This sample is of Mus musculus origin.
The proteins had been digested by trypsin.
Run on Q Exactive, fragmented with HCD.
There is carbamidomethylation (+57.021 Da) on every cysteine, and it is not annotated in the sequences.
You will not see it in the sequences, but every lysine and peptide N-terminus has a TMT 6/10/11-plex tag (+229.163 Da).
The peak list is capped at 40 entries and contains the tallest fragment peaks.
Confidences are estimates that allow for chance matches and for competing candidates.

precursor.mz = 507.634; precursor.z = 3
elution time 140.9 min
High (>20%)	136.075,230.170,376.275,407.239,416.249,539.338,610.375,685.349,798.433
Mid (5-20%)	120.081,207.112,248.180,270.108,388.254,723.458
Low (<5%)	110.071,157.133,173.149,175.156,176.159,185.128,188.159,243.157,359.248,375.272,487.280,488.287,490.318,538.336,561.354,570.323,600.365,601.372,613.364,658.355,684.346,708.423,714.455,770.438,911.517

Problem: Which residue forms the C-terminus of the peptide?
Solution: Lysine, symbol K.

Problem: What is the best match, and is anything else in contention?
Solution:
1. WPGDILAYK (confidence 99%)

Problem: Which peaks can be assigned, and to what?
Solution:
| m/z | ion |
|---|---|
| 136.075 | imm Y |
| 157.133 | int LA-CO |
| 185.128 | int LA |
| 230.170 | whole tag |
| 270.108 | int PGD |
| 359.248 | y1-NH3 |
| 376.275 | y1 |
| 388.254 | a1 |
| 416.249 | b1 |
| 539.338 | y2 |
| 570.323 | b3 |
| 610.375 | y3 |
| 685.349 | b4 |
| 723.458 | y4 |
| 770.438 | a5 |
| 798.433 | b5 |
| 911.517 | b6 |